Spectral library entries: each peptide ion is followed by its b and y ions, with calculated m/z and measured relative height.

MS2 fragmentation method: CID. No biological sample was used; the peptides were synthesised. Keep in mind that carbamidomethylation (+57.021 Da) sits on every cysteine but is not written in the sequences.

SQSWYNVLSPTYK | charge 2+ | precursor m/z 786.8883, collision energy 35
216.098 , 1 "b2" / 303.130 , 3 "b3" / 310.176 , 4 "y2" / 404.234 , 1 "y7++" / 411.224 , 2 "y3" / 461.256 , 2 "y8++" / 489.209 , 3 "b4" / 508.277 , 67 "y4" / 595.309 , 100 "y5" / 652.273 , 7 "b5"
679.343 , 4 "y11++" / 708.393 , 60 "y6" / 743.372 , 2 "y12++" / 766.315 , 4 "b6" / 807.461 , 15 "y7" / 865.384 , 17 "b7" / 921.504 , 39 "y8" / 978.468 , 28 "b8" / 1065.500 , 26 "b9" / 1084.567 , 42 "y9"
1162.553 , 1 "b10" / 1263.600 , 2 "b11" / 1270.647 , 16 "y10" / 1357.679 , 34 "y11" / 1426.664 , 3 "b12"

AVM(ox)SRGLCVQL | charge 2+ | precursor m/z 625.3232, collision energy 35
260.160 , 12 "y2" / 281.144 , 1 "b5++" / 318.148 , 2 "b3" / 359.229 , 6 "y3" / 366.197 , 1 "b7++" / 405.180 , 1 "b4" / 423.237 , 1 "y7++" / 446.212 , 8 "b8++" / 495.747 , 18 "b9++" / 519.260 , 17 "y4"
540.270 , 8 "y9++" / 559.776 , 100 "b10++" / 561.281 , 9 "b5" / 618.303 , 1 "b6" / 632.344 , 1 "y5" / 689.365 , 3 "y6" / 731.387 , 34 "b7" / 845.466 , 1 "y7" / 891.418 , 21 "b8" / 932.498 , 4 "y8"
990.486 , 39 "b9" / 1079.534 , 2 "y9" / 1118.545 , 1 "b10"

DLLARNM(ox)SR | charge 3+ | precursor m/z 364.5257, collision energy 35
131.579 , 1 "y2++" / 175.119 , 1 "y1" / 205.097 , 1 "y3++" / 229.118 , 17 "b2" / 262.118 , 1 "y4++" / 262.151 , 1 "y2" / 285.174 , 1 "b5++" / 340.169 , 2 "y5++" / 342.195 , 5 "b6++" / 342.202 , 5 "b3"
375.687 , 36 "y6++" / 409.186 , 1 "y3" / 413.239 , 1 "b4" / 415.713 , 1 "b7++" / 432.229 , 100 "y7++" / 459.229 , 1 "b8++" / 523.229 , 1 "y4" / 569.341 , 1 "b5" / 683.383 , 1 "b6" / 750.368 , 1 "y6"

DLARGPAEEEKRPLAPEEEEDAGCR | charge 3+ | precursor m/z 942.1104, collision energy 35
300.155 , 1 "b3" / 335.150 , 1 "y2" / 341.188 , 1 "b7++" / 354.142 , 1 "y6++" / 392.171 , 1 "y3" / 456.257 , 5 "b4" / 463.208 , 52 "y4" / 470.230 , 1 "b9++" / 483.185 , 1 "y8++" / 513.278 , 1 "b5"
547.706 , 1 "y9++" / 578.235 , 6 "y5" / 596.233 , 1 "y10++" / 610.331 , 1 "b6" / 676.849 , 9 "b12++" / 681.368 , 2 "b7" / 688.293 , 1 "y12++" / 707.278 , 5 "y6" / 736.820 , 1 "y13++" / 781.918 , 4 "b14++"
810.410 , 13 "b8" / 814.870 , 5 "y14++" / 817.436 , 8 "b15++" / 836.320 , 8 "y7" / 878.918 , 74 "y15++" / 930.484 , 9 "b17++" / 943.439 , 1 "y16++" / 965.363 , 7 "y8" / 995.005 , 10 "b18++" / 1007.960 , 14 "y17++"
1059.527 , 10 "b19++" / 1068.496 , 33 "b10" / 1072.482 , 2 "y18++" / 1094.406 , 1 "y9" / 1108.000 , 2 "y19++" / 1124.048 , 33 "b20++" / 1156.527 , 7 "y20++" / 1181.562 , 100 "b21++" / 1185.037 , 23 "y21++" / 1191.458 , 15 "y10"
1196.591 , 4 "b11" / 1217.080 , 3 "b22++" / 1245.591 , 5 "b23++" / 1262.495 , 4 "y11" / 1298.606 , 1 "y23++" / 1325.606 , 2 "b24++" / 1352.692 , 1 "b12" / 1375.579 , 1 "y12" / 1449.745 , 1 "b13" / 1472.632 , 15 "y13"
1562.828 , 1 "b14" / 1628.733 , 1 "y14" / 1633.866 , 1 "b15" / 1989.004 , 1 "b18"

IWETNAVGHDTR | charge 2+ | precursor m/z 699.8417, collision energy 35
276.167 , 81 "y2" / 300.171 , 21 "b2" / 378.193 , 2 "y7++" / 391.194 , 14 "y3" / 429.213 , 15 "b3" / 435.215 , 11 "y8++" / 528.253 , 32 "y4" / 530.261 , 13 "b4" / 550.260 , 44 "y10++" / 562.262 , 19 "b10++"
585.274 , 100 "y5" / 612.786 , 30 "b11++" / 643.300 , 57 "y11++" / 644.304 , 26 "b5" / 684.342 , 60 "y6" / 715.341 , 8 "b6" / 755.379 , 13 "y7" / 814.409 , 12 "b7" / 869.422 , 18 "y8" / 871.431 , 8 "b8"
970.470 , 28 "y9" / 1008.490 , 10 "b9" / 1099.513 , 36 "y10" / 1123.517 , 96 "b10" / 1224.564 , 7 "b11" / 1285.592 , 1 "y11"

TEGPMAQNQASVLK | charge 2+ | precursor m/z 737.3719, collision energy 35
231.098 , 1 "b2" / 260.197 , 3 "y2" / 288.119 , 1 "b3" / 359.265 , 3 "y3" / 385.172 , 1 "b4" / 444.251 , 1 "y8++" / 446.297 , 7 "y4" / 479.769 , 1 "y9++" / 516.212 , 2 "b5" / 517.334 , 6 "y5"
545.290 , 1 "y10++" / 587.249 , 5 "b6" / 593.816 , 26 "y11++" / 622.327 , 100 "y12++" / 645.393 , 3 "y6" / 686.848 , 2 "y13++" / 715.308 , 3 "b7" / 759.436 , 18 "y7" / 829.351 , 1 "b8" / 887.495 , 26 "y8"
957.409 , 2 "b9" / 958.532 , 22 "y9" / 1028.447 , 3 "b10" / 1089.572 , 3 "y10" / 1115.479 , 2 "b11" / 1186.625 , 4 "y11" / 1214.547 , 5 "b12" / 1243.646 , 8 "y12" / 1327.631 , 5 "b13" / 1372.689 , 1 "y13"

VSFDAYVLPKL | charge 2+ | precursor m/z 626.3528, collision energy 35
187.108 , 3 "b2" / 260.197 , 13 "y2" / 334.176 , 2 "b3" / 357.250 , 100 "y3" / 402.255 , 1 "y7++" / 449.203 , 8 "b4" / 470.334 , 80 "y4" / 520.240 , 9 "b5" / 533.303 , 17 "y9++" / 560.805 , 4 "b10++"
569.402 , 24 "y5" / 576.819 , 2 "y10++" / 683.304 , 15 "b6" / 732.465 , 25 "y6" / 782.372 , 34 "b7" / 803.503 , 12 "y7" / 895.456 , 52 "b8" / 918.529 , 15 "y8" / 992.509 , 5 "b9" / 1065.598 , 27 "y9"
1120.604 , 2 "b10" / 1152.630 , 6 "y10"